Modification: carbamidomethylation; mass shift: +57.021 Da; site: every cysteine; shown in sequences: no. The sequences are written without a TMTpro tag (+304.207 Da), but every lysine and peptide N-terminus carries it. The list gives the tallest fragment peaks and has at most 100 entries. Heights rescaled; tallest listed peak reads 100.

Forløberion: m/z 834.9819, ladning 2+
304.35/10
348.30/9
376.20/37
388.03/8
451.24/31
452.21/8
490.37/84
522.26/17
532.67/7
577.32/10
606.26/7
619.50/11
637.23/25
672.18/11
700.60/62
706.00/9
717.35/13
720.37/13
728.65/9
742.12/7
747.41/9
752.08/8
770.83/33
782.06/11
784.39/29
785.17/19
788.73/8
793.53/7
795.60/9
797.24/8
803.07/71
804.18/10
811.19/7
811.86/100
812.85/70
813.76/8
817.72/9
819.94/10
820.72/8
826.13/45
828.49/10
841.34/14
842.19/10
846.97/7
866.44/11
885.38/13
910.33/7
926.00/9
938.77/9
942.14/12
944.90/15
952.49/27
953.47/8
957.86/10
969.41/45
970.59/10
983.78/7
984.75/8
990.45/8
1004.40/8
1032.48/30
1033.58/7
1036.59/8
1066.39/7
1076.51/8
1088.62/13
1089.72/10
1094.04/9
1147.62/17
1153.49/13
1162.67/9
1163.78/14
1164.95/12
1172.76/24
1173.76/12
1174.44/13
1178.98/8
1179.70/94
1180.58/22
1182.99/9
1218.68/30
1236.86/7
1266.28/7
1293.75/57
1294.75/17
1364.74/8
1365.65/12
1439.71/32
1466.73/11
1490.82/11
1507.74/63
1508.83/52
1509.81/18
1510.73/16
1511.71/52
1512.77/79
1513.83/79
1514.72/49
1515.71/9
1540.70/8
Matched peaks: 451.24 (y1 +K), 522.26 (y2 +A), 637.23 (y3 +S(fo)), 784.39 (y4 +F), 841.34 (y5 +G), 969.41 (y6 +Q), 1179.70 (y8 +PI), 1293.75 (y9 +N), 376.20 (b1 +A), 490.37 (b2 +N), 700.60 (b4 +PI), 828.49 (b5 +Q), 885.38 (b6 +G), 1032.48 (b7 +F), 1147.62 (b8 +S(fo)), 1218.68 (b9 +A), 952.49 (y6-NH3), 1162.67 (y8-NH3), 348.30 (a1), 826.13 (prec-H2O++), 452.21 (y1 13C), 842.19 (y5 13C), 953.47 (y6-NH3 13C), 970.59 (y6 13C), 1033.58 (b7 13C), 1180.58 (y8 13C), 1294.75 (y9 13C)
ID: ANPIQGFS(fo)AK - good
Modified residues: formylation on S8; Formula: C63[13C]14H123N15[15N]4O21; Calculated monoisotopic mass: 1667.9492 Da; Precursor error: +0.0 ppm; Matched intensity: 37%; Species: Mus musculus; Order taken from the database: P3-I4

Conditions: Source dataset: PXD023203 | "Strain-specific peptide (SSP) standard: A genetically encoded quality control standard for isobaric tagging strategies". The material is from Mus musculus. Sample details: material: liver; mixed channels: liver from 8 mouse strains (129S1/SvImJ, A/J, C57BL/6J, CAST/EiJ, NOD/ShiLtJ, NZO/HlLtJ, PWK/PhJ, WSB/EiJ). The enzyme used for digestion was trypsin. MS/MS on Orbitrap Eclipse, fragmentation by CID. Low-resolution MS/MS; allow 0.5 m/z on fragment masses.